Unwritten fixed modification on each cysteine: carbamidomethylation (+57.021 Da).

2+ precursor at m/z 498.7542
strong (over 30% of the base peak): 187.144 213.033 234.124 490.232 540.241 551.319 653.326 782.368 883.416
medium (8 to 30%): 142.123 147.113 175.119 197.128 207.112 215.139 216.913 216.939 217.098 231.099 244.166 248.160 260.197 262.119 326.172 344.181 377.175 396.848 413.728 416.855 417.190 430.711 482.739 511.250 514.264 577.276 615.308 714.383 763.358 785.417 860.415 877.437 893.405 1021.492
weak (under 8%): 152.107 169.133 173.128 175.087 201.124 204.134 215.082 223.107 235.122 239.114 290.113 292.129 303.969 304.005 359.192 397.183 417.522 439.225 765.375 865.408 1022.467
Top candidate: LTEIYSDR
Estimated confidence: confident, 99%
Calculated mass: 995.4924 Da; Share of listed intensity explained: 34%; Organism: Bos taurus; Order not fixed by the main ion series: S6-D7
Fragment ions: [(175.119, "y1"), (187.144, "a2"), (197.128, "b2-H2O"), (215.139, "b2"), (326.172, "b3-H2O"), (344.181, "b3"), (377.175, "y3"), (540.241, "y4"), (653.326, "y5"), (782.368, "y6"), (865.408, "y7-H2O"), (883.416, "y7")]

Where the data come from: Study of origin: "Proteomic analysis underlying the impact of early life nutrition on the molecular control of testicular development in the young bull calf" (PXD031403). The specimen is from Bos taurus. Sample details: material: testes parenchyma. Proteins were digested with trypsin. Instrument = Q Exactive; fragmentation = HCD.